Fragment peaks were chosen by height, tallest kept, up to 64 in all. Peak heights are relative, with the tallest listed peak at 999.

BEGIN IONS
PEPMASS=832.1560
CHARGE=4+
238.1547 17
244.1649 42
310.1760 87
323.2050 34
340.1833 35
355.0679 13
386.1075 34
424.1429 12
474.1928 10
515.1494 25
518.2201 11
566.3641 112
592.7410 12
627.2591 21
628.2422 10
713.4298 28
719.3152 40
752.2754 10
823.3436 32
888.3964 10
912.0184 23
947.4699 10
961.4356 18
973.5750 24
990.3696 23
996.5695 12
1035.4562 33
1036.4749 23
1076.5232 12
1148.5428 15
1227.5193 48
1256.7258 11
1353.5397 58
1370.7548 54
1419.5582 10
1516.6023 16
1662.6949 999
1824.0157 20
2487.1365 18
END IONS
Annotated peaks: 244.1649 = y2 +PK, 566.3641 = y5 +PPK, 713.4298 = y6 +F, 973.5750 = y8 +FL, 1256.7258 = y11 +PSV, 1370.7548 = y13 +GG, 912.0184 = y17^2+, 990.3696 = b8, 592.7410 = b10^2+ +PP, 752.2754 = b13^2+ +C(+47.98)PA, 1035.4562 = b19^2+
Matches:
1. SC(+57.02)DKTHTC(+57.02)PPC(+47.98)PAPELLGGPSVFLFPPKPK, probability 35%
Measured neutral mass: 3324.595 Da

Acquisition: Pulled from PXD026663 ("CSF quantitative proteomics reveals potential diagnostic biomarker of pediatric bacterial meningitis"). Organism of origin: Homo sapiens. Digestion was done with trypsin. Instrument of acquisition: Q Exactive. Charge deconvolution was applied to those fragments whose charge was readable.